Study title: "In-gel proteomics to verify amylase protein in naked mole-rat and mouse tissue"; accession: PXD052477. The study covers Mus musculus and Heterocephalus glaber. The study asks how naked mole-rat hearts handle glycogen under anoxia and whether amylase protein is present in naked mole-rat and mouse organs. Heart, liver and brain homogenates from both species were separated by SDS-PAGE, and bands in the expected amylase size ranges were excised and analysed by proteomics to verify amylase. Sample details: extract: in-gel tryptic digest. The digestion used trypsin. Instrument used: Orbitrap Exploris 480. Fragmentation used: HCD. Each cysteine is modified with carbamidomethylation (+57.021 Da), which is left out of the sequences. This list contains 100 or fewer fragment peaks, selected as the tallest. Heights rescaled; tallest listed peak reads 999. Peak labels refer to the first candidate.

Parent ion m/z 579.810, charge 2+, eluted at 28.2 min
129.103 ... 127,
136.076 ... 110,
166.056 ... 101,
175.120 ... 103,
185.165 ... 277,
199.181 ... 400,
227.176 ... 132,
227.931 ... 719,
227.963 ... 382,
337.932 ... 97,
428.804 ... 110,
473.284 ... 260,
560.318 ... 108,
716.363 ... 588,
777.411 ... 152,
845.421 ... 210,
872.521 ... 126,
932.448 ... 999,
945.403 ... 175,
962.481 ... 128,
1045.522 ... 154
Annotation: [(175.120, "y1 +R"), (473.284, "y4 +INA"), (716.363, "y7 +GAD"), (845.421, "y8 +E"), (932.448, "y9 +S"), (1045.522, "y10 +L"), (227.176, "b2 +LL"), (199.181, "a2")]
Possible peptides: {"LLSEGADINAR": "secure, 99%"}
Calculated mass: 1157.6041 Da; Intensity explained: 52%; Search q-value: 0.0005; Residues whose order the peaks leave open: G5-D7, I8-A10